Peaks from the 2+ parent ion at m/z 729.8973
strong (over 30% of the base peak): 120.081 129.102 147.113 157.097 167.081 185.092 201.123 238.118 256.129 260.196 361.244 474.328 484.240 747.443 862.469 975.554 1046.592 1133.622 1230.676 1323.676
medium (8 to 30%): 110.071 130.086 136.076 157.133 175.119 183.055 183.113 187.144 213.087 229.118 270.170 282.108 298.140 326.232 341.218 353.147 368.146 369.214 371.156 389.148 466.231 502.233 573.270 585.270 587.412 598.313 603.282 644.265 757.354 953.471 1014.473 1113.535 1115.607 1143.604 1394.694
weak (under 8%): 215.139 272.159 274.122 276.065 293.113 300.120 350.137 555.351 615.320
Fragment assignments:
  129.102 y1-18
  130.086 y1-17
  147.113 y1
  157.097 int. PS-28
  167.081 int. PS-18
  185.092 int. PS
  187.144 int. LT-28
  201.123 a2
  213.087 int. DP
  215.139 int. LT
  229.118 b2
  238.118 int. PSA-18
  256.129 int. PSA
  260.196 y2
  272.159 int. SAL
  274.122 int. C(cam)L
  276.065 int. DC(cam)
  282.108 int. DPS-18
  300.120 int. DPS
  361.244 y3
  369.214 int. PSAL
  371.156 int. DPSA
  389.148 int. LDC(cam)
  466.231 b5-18
  474.328 y4
  484.240 b5
  502.233 int. LDC(cam)L
  587.412 y5
  747.443 y6
  862.469 y7
  975.554 y8
  1046.592 y9
  1115.607 y10-18
  1133.622 y10
  1230.676 y11
Peptide: LDPSALDC(cam)LLTLK [confident, 99%]
Molecular formula: C64H111N15O21S
Calculated monoisotopic mass: 1457.7800 Da
Bonds covered: 11 of 12
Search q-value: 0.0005
Measured neutral mass: 1457.780 Da
Order not fixed by the main ion series: L1-D2

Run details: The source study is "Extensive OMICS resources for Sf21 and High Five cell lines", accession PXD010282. The study's record names Spodoptera frugiperda and Trichoplusia ni. Experimental condition: strain: Sf21; material: cells; extract: tryptic peptides, high pH reversed-phase prefractionated; method: MaxQuant Andromeda peak list, HCD FTMS. Peptides were produced with trypsin as the protease. Multiply charged fragments may be listed at their singly charged m/z, since the data were charge-deconvoluted.